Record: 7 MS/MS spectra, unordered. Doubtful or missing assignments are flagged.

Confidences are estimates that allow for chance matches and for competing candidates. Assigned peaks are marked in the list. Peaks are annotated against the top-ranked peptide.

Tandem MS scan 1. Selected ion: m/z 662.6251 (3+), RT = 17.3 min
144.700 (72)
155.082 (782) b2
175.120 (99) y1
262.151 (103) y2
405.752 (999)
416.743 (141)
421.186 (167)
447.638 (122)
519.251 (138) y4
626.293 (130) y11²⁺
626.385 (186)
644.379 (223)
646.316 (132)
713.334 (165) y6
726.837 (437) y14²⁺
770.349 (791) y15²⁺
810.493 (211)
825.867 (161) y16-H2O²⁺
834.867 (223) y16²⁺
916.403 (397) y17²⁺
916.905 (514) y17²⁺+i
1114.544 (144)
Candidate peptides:
- GPYESGSGH(cam)SSGLGHQESR (prob. 0.35)
- GPYESGSGHSSGLGH(cam)QESR (prob. 0.20)
Positional isomers that this scan does not fully resolve.

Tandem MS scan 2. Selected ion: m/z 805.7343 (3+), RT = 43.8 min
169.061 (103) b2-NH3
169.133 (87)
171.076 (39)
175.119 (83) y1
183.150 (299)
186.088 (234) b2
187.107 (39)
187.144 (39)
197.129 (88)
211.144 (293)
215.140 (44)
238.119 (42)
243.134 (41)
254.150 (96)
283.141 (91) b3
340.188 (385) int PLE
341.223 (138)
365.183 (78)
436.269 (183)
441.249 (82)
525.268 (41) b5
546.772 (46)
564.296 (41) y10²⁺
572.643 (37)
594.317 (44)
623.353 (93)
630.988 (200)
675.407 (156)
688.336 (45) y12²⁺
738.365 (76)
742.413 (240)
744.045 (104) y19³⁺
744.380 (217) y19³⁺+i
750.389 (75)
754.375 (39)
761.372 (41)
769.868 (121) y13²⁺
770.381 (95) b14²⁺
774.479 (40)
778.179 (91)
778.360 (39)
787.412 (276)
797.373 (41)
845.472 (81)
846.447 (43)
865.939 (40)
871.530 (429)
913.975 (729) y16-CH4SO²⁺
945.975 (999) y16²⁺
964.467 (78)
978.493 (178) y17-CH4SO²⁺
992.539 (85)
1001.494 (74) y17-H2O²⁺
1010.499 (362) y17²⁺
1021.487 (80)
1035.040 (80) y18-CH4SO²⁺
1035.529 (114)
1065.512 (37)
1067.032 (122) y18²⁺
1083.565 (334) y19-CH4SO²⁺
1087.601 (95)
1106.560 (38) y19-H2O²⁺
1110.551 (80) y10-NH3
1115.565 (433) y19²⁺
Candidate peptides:
- GQPLEPK(fo)VYTM(ox)GPPREELSSR (prob. 0.40)

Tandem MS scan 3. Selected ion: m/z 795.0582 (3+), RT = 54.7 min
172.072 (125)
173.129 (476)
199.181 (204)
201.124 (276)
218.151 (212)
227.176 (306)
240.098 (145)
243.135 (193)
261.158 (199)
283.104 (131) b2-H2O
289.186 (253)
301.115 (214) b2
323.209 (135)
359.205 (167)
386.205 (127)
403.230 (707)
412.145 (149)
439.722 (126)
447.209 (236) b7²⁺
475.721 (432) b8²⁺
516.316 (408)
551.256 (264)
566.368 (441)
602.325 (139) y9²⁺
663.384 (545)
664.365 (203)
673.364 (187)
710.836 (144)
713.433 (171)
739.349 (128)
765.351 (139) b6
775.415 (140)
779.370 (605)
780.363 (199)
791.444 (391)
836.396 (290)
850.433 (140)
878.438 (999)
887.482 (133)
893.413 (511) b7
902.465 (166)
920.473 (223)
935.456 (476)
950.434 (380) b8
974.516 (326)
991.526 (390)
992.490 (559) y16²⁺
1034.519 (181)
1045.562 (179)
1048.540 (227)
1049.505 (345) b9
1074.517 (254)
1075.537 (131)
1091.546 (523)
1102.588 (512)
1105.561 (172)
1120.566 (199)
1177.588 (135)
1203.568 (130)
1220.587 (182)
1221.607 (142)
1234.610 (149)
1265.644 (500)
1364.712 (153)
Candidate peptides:
- E(cam)NVDHIQGVMEDMQLRKQR (prob. 0.25)
- (cam)-ENVDHIQGVMEDMQLRKQR (prob. 0.10)
Positional isomers that this scan does not fully resolve.

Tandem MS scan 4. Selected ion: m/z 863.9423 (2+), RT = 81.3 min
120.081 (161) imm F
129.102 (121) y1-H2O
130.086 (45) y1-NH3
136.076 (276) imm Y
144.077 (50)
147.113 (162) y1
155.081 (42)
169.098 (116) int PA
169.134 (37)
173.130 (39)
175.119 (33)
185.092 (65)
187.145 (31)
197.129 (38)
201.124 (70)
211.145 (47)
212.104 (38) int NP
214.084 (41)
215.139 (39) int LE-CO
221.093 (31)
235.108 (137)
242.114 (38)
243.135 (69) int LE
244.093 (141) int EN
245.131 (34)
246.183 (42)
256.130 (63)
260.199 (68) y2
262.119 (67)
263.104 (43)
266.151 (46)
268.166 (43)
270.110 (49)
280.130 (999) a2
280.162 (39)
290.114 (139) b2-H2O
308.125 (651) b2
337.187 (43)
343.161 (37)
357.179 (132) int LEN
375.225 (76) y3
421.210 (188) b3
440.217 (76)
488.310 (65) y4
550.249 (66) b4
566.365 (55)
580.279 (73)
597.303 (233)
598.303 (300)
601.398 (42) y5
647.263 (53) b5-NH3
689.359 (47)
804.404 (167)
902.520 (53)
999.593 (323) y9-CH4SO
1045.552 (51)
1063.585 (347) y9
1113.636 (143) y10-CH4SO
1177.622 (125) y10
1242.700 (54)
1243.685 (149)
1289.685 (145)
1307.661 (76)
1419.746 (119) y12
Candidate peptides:
- (cam)-SYLENPAFM(ox)LLDLK (prob. 0.70)

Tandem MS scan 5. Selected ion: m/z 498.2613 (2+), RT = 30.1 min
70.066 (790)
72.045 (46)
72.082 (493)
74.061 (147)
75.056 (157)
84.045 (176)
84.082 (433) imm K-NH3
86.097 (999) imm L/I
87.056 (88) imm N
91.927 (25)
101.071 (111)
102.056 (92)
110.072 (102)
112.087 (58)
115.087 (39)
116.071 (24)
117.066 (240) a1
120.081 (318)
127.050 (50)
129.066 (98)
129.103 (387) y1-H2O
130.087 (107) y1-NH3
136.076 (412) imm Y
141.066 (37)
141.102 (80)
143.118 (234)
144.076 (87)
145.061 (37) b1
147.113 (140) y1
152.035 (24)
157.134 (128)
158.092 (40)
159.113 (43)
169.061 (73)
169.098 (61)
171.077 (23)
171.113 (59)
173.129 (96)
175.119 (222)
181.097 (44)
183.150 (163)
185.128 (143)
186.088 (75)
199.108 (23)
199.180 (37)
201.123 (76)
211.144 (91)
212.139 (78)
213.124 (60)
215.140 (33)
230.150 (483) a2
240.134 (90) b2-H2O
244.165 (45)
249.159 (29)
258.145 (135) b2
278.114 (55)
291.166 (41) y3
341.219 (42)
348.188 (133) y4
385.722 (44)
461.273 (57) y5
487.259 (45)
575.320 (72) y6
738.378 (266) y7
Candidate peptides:
- (cam)-SLYNLGGSK (prob. 0.70)

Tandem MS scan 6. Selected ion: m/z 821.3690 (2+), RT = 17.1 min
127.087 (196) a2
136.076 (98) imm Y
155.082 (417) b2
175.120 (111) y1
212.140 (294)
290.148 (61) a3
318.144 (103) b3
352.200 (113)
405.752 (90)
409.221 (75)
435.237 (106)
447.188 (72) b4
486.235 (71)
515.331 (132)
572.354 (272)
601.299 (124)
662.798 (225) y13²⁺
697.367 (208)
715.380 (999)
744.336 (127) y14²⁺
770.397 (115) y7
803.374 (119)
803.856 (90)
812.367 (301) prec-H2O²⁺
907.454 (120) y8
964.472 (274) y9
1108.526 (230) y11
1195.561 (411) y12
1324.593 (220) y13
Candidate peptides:
- GPYESGSGHSSGLGH(cam)R (prob. 0.65)
- GPYESGSGH(cam)SSGLGHR (prob. 0.05)
Positional isomers that this scan does not fully resolve.

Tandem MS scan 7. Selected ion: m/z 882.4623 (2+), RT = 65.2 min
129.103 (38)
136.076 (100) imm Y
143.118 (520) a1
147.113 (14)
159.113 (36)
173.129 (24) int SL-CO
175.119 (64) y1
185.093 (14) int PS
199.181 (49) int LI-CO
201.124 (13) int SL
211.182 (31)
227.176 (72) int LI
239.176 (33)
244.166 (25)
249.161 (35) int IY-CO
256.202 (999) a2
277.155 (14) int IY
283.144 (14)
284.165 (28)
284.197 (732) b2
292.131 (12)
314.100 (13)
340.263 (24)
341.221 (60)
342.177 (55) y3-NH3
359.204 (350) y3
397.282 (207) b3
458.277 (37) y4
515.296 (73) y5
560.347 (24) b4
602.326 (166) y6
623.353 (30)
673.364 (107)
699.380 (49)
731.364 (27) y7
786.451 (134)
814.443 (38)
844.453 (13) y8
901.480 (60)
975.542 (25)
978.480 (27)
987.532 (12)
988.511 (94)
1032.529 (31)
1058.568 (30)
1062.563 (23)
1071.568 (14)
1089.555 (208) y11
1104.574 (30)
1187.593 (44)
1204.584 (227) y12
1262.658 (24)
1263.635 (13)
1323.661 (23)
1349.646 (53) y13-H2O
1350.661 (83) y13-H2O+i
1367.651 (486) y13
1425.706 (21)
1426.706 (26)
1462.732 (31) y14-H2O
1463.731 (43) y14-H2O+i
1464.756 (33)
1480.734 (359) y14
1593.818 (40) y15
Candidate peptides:
- (cam)-LLIYDASSLESGVPSR (prob. 0.85)
Modified residues: carbamidomethylation on the N-terminus; Calculated mass: 1762.9101 Da; Explained intensity: 81%; Stretches of unproven order: A6-S8, P14-S15

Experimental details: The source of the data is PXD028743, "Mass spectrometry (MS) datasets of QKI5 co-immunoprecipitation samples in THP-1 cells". The sample was obtained from Homo sapiens. Experimental condition: strain: THP-1; material: nuclear lysate; treatment: anti-QKI5 immunoprecipitation. The peptides result from digestion with trypsin. How were the spectra acquired? On Q Exactive, using HCD.